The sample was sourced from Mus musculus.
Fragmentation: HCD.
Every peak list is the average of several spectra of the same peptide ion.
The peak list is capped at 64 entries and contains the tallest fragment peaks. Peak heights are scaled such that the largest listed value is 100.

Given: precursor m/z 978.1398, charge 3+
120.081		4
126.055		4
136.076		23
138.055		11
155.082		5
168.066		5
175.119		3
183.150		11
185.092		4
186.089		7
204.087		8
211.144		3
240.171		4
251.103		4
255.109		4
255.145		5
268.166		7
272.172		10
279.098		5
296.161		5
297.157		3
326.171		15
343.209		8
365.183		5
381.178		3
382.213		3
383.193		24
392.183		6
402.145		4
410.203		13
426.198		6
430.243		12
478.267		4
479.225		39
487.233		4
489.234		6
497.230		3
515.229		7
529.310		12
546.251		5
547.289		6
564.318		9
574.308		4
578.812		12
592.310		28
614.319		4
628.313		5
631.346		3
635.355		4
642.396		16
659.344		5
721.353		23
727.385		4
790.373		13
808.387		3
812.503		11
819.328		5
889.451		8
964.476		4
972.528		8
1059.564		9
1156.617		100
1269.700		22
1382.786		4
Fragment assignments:
y1 +R 175.119
y2 +P 272.172
y3 +A 343.209
y4 +S 430.243
y5 +V 529.310
y6 +I 642.396
y8 +GI 812.503
y9 +C[Carbamidomethyl] 972.528
y10 +S 1059.564
y11 +P 1156.617
y11++ 578.812
y12 +L 1269.700
y12++ 635.355
y13 +I 1382.786
b5 659.344
y2-NH3 255.145
a5 631.346
internal-GP 155.082
internal-PI-CO 183.150
internal-PS 185.092
internal-PI 211.144
internal-GPI 268.166
internal-PID 326.171
internal-GPID 383.193
internal-PSC[Carbamidomethyl]G 402.145
internal-PSC[Carbamidomethyl]GI 515.229
internal-PSC[Carbamidomethyl]GII 628.313
imm. Y 136.076
Candidates:
  [iTRAQ4plex]-ANSLES[Phospho]VGPIDY[Phospho]ILPSC[Carbamidomethyl]GIIVSAPR: 0.75
  [iTRAQ4plex]-ANS[Phospho]LES[Phospho]VGPIDYILPSC[Carbamidomethyl]GIIVSAPR: 0.20